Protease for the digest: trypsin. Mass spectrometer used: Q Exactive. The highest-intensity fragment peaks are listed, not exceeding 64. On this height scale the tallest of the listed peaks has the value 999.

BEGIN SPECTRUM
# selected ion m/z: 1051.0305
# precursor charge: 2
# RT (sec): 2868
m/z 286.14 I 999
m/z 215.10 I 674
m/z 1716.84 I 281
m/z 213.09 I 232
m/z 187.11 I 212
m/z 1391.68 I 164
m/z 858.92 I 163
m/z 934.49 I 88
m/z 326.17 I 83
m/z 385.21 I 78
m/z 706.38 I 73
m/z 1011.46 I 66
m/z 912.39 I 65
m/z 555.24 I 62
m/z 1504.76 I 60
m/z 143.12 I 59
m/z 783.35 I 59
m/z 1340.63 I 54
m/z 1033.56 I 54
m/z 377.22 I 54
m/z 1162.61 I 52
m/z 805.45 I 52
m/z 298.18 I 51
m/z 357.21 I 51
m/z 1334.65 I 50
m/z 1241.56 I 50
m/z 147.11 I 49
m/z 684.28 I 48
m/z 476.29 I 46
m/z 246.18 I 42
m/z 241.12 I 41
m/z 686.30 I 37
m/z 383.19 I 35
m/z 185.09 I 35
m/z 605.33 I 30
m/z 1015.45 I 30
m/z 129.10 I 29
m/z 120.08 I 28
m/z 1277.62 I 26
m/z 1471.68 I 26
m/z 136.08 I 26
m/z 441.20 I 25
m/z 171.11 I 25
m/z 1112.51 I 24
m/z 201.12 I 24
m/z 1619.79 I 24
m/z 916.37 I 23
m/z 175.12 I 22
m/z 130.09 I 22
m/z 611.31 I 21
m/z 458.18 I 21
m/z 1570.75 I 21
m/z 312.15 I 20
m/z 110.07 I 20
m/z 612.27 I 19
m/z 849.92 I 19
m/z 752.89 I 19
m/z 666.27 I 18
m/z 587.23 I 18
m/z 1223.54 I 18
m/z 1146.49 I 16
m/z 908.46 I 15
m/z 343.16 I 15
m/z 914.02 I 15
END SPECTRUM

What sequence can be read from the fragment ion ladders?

The neutral mass calculated from the precursor m/z 1051.0305 and charge 2+ is 2100.046 Da.

The y series is read from the C-terminus and starts from water plus a proton (19.018):
y1 147.11: +128.09 = K
y2 246.18: +99.07 = V
y3 377.22: +131.04 = M
y4 476.29: +99.07 = V
y5 605.33: +129.04 = E
y6 706.38: +101.05 = T
y7 805.45: +99.07 = V
y8 934.49: +129.04 = E
y9 1033.56: +99.07 = V
y10 1162.61: +129.05 = E
y12 1334.65: +172.04 = a gap that could be D + G
y13 1391.68: +57.03 = G
y14 1504.76: +113.08 = L/I
y15 1619.79: +115.03 = D
y16 1716.84: +97.05 = P
The gap from the last y ion to the whole peptide (MH+) is 384.21, which corresponds to a gap (residues unknown)

The b series goes from the N-terminus, and its starting value is a proton (1.007):
b2 215.10: +214.09 = a gap that could be D + V
b3 286.14: +71.04 = A
b4 385.21: +99.07 = V

Combined: [214.09]AVPDLG[172.04]EVEVTEVMVK. These steps give only the mass of each gap. Any L could be I.

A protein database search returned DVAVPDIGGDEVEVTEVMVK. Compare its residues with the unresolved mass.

The gap of 214.09 is DV, calculated 214.095.
The gap of 172.04 is GD, calculated 172.048.
Whole peptide: calculated 2100.030 Da, measured 2100.046.

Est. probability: 90%
Matched peaks: 129.10 (y1-18); 130.09 (y1-17); 143.12 (internal VA-28); 147.11 (y1); 171.11 (internal VA); 185.09 (internal PD-28); 187.11 (a2); 201.12 (internal VT); 213.09 (internal PD); 215.10 (b2); 246.18 (y2); 286.14 (b3); 312.15 (internal VPD); 326.17 (internal PDI); 343.16 (internal DIGG); 357.21 (a4); 377.22 (y3); 383.19 (internal AVPD); 385.21 (b4); 476.29 (y4); 555.24 (internal PDIGGD); 605.33 (y5); 706.38 (y6); 752.89 (y14^2); 805.45 (y7); 849.92 (y16-18^2); 858.92 (y16^2); 908.46 (y17^2); 934.49 (y8); 1033.56 (y9); 1162.61 (y10); 1334.65 (y12); 1391.68 (y13); 1504.76 (y14); 1619.79 (y15); 1716.84 (y16)